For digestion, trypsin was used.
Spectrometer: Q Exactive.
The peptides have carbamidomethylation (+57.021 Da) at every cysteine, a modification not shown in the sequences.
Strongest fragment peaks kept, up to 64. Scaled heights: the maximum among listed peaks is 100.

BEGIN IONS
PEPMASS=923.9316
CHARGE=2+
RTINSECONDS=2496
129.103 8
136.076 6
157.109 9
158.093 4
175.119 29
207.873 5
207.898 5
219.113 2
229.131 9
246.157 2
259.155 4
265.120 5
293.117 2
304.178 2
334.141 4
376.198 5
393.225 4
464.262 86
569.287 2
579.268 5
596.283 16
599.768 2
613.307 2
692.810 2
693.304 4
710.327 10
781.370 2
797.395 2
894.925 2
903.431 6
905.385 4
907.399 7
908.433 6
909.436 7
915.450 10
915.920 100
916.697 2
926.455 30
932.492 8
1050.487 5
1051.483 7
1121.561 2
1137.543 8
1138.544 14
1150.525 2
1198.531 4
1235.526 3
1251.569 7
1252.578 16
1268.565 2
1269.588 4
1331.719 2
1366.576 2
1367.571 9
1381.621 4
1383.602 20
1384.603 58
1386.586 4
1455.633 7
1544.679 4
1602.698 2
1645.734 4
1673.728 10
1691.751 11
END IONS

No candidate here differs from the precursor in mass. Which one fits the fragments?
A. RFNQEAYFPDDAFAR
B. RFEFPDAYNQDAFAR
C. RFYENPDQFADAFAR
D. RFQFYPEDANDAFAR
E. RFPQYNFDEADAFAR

The answer is C. How many b and y ions does each candidate match? 8 for A, 7 for B, 12 for C, 7 for D and 7 for E.

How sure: confident, 99%
Peak labels: y4 (464.262); y1 (175.119); b11 (1383.602); b4 (596.283); b5 (710.327); y14-NH3 (1673.728); y1-H2O (157.109); y2-NH3 (229.131); y10 (1137.543); y11 (1251.569); y8-NH3 isotope (909.436); y8-NH3 (908.433); Imm-Y (136.076); y3-NH3 (376.198); y1-NH3 (158.093); b7-NH3 (905.385); b5-NH3 (693.304); y3 (393.225); internal-FAD (334.141); b11-NH3 (1366.576); y2 (246.157); b10 (1268.565); b2 (304.178); y7 (797.395)